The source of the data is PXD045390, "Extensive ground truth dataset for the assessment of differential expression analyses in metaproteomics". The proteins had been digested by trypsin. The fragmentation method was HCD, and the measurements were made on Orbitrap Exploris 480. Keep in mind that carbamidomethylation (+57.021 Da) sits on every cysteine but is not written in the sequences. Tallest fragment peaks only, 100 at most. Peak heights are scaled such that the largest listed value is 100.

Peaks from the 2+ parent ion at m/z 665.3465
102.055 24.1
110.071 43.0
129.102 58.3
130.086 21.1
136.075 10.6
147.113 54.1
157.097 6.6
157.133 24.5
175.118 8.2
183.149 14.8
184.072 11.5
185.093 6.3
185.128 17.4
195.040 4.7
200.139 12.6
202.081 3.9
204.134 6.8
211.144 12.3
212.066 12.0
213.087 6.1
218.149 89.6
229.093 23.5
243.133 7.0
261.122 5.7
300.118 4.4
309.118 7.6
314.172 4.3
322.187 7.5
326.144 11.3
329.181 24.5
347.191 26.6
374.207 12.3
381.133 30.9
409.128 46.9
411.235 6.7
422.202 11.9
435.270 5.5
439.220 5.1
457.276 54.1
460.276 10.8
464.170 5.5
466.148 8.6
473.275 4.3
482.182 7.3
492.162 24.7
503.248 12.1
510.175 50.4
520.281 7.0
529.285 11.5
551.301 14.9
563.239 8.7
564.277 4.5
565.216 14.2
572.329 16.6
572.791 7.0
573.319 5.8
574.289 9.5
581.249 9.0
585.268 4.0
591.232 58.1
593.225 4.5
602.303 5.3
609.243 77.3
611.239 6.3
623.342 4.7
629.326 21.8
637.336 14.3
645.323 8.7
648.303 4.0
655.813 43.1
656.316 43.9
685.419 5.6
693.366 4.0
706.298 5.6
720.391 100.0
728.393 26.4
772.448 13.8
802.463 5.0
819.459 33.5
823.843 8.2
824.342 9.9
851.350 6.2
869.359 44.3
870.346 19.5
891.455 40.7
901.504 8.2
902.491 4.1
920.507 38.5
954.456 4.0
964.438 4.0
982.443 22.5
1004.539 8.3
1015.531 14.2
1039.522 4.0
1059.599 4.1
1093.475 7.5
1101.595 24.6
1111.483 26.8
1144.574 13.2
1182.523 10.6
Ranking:
1) NNPLYVGDPGVGK (0.99)
Modifications: none
Calculated mass: 1328.6725 Da
Mass error: +4.5 ppm
Intensity explained: 24%
Order not fixed by the main ion series: G7-D8, P9-V11
What each peak is: {"129.102": "y1-H2O", "130.086": "y1-NH3", "136.075": "Imm-Y", "147.113": "y1", "204.134": "y2", "212.066": "b2-NH3", "229.093": "b2", "309.118": "b3-NH3", "326.144": "b3", "374.207": "internal PLY", "422.202": "b4-NH3", "457.276": "y5", "473.275": "internal PLYV", "551.301": "y11++", "585.268": "b5-NH3", "629.326": "y7", "645.323": "internal PLYVGD", "728.393": "y8", "891.455": "y9", "1004.539": "y10", "1101.595": "y11"}